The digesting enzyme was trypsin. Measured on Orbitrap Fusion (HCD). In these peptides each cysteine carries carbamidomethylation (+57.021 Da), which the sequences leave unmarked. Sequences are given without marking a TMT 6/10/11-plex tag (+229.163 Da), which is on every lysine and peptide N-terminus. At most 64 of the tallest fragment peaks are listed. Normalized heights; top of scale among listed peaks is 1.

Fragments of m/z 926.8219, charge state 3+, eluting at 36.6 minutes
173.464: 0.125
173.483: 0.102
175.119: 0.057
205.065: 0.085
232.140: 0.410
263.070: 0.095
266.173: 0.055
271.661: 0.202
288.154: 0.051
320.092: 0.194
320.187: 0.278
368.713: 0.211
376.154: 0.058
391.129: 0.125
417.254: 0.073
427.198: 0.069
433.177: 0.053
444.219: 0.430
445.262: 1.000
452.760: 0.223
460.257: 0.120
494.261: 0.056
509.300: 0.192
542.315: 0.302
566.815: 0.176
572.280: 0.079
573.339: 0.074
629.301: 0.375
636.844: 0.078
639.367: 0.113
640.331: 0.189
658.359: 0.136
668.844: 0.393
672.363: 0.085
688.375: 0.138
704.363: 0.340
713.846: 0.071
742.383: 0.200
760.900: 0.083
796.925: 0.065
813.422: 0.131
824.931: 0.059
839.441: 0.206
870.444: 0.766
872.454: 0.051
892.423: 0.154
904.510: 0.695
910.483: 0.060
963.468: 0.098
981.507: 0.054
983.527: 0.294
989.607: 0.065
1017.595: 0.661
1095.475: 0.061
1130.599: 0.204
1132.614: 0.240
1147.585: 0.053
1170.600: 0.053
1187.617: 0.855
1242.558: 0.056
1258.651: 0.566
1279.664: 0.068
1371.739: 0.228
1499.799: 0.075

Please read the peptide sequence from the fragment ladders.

Precursor (3+) at m/z 926.8219: neutral mass 2777.444 Da.

The y-ion series, read from the C-terminus, with a start of 19.018 (water plus a proton):
y1 175.119: +156.101 = R
y2 232.140: +57.021 = G
y4 444.219: +212.079 = a gap that could be D + P
y5 572.280: +128.061 = Q
y6 629.301: +57.021 = G
y7 742.383: +113.082 = L/I
y8 813.422: +71.039 = A
y9 870.444: +57.022 = G
y10 983.527: +113.083 = L/I
y11 1130.599: +147.072 = F
y12 1187.617: +57.018 = G
y13 1258.651: +71.034 = A
y14 1371.739: +113.088 = L/I
y(n) 1499.799: +128.060 = a gap that could be Q, or A + G
Step from the last y ion to MH+: 1278.65 = an unassigned stretch

b ladder, starting at 1.007 for a proton, read from the N-terminus:
b(n) 445.262: +444.255 = a gap that could be N + T, or Q + S, after taking off the terminal +229.16
b(n) 542.315: +97.053 = P
b(n) 639.367: +97.052 = P
b(n) 904.510: +265.143 = an unassigned stretch
b(n) 1017.595: +113.085 = L/I
b(n) 1132.614: +115.019 = D
b(n) 1279.664: +147.050 = M(+15.99)

What the steps support is (444.255 Da)PP(265.143 Da)LDM[Oxidation](128.060 Da)LAGFLGALGQ(212.079 Da)GR; they leave the rest open. L is written for L/I.

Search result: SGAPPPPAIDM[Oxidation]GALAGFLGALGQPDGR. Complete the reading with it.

Gap 444.255 -> [TMT6plex]-SGA (444.254)
Gap 265.143 -> PPA (265.143)
Gap 128.060 -> GA (128.059)
Gap 212.079 -> PD (212.080)
Whole peptide: calculated 2777.437 Da, measured 2777.444.

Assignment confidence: 99%
Peak assignments:
- y1, 175.119
- internal-M[Oxidation]G, 205.065
- y2, 232.140
- internal-DM[Oxidation], 263.070
- internal-DM[Oxidation]G, 320.092
- internal-IDM[Oxidation], 376.154
- internal-DM[Oxidation]GA, 391.129
- y4-NH3, 427.198
- internal-IDM[Oxidation]G, 433.177
- y4, 444.219
- b3, 445.262
- internal-PPPPA, 460.257
- internal-PPAID, 494.261
- b4, 542.315
- y5, 572.280
- internal-PPPPAI, 573.339
- y6, 629.301
- b5, 639.367
- y7, 742.383
- y8, 813.422
- y9, 870.444
- b8, 904.510
- y10, 983.527
- b9, 1017.595
- y11, 1130.599
- b10, 1132.614
- y12-NH3, 1170.600
- y12, 1187.617
- y13, 1258.651
- b11, 1279.664
- y14, 1371.739
- y16, 1499.799